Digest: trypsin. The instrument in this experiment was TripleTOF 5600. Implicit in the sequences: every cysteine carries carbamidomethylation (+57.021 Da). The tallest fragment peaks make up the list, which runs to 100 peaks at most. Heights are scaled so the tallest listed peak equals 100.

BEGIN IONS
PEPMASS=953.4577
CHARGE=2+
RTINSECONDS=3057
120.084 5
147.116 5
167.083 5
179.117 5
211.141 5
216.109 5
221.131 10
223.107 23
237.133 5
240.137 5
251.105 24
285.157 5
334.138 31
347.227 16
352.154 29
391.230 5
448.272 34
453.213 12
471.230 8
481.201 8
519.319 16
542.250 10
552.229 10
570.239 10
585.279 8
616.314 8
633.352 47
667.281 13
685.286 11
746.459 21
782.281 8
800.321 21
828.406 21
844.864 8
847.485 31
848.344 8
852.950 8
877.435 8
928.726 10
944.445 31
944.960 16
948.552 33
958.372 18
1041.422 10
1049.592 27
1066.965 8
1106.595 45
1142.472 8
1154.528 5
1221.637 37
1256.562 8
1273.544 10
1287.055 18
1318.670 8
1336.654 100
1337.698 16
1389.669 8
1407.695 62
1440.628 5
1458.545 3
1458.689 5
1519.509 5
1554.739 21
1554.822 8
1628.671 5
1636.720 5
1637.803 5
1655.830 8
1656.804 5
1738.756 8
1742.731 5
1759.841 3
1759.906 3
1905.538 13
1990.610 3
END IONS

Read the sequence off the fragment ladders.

The precursor ion at m/z 953.4577 carries charge 2+, so its neutral mass is 1904.901 Da.

y ladder, starting at 19.018 for water plus a proton, read from the C-terminus:
y? 347.227: +328.209 = an unassigned stretch
y? 448.272: +101.045 = T
y? 519.319: +71.047 = A
y? 633.352: +114.033 = N
y? 847.485: +214.133 = a gap (could be L/I + T, in either order)
y? 948.552: +101.067 = T
y? 1049.592: +101.040 = T
y? 1106.595: +57.003 = G
y? 1221.637: +115.042 = D
y? 1336.654: +115.017 = D
y? 1407.695: +71.041 = A
y? 1655.830: +248.135 = a gap (could be F + T, in either order)
Subtracting the last y ion from MH+: 250.08 = a gap (could be S + Y, in either order)

From the N-terminus, the b series, with one proton (1.007) as its origin:
b2 251.105: +250.098 = a gap (could be S + Y, in either order)
b3 352.154: +101.049 = T
b? 685.286: +333.132 = a gap (could be F + W, or M(+15.99) + W, in either order)
b? 800.321: +115.035 = D
b? 958.372: +158.051 = a gap (could be A + S, or G + T, in either order)
b? 1273.544: +315.172 = an unassigned stretch

Given the precursor mass, the b ion at 352.154 and the y ion at 1407.695 break bonds that are 147.07 apart: F

The steps fix [250.098]TFADDGTT[214.133]NAT[328.209], where a mass stands for residues that they leave open.

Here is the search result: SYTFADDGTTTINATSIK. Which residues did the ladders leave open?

250.098 Da is SY, whose residues add up to 250.095.
214.133 Da is TI, whose residues add up to 214.132.
328.209 Da is SIK, whose residues add up to 328.211.
The whole peptide comes to 1904.900 Da, against 1904.901 measured.

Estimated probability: 99%
Matched peaks: 120.084 F immonium; 223.107 a2; 251.105 b2; 334.138 b3-H2O; 347.227 y3; 352.154 b3; 448.272 y4; 481.201 b4-H2O; 519.319 y5; 633.352 y6; 667.281 b6-H2O; 685.286 b6; 800.321 b7; 828.406 y16++; 847.485 y8; 944.445 prec-H2O++; 944.960 prec-NH3++; 948.552 y9; 958.372 b9; 1041.422 b10-H2O; 1049.592 y10; 1106.595 y11; 1142.472 b11-H2O; 1221.637 y12; 1273.544 b12; 1318.670 y13-H2O; 1336.654 y13; 1389.669 y14-H2O; 1407.695 y14; 1440.628 b14-H2O; 1554.739 y15; 1637.803 y16-H2O; 1655.830 y16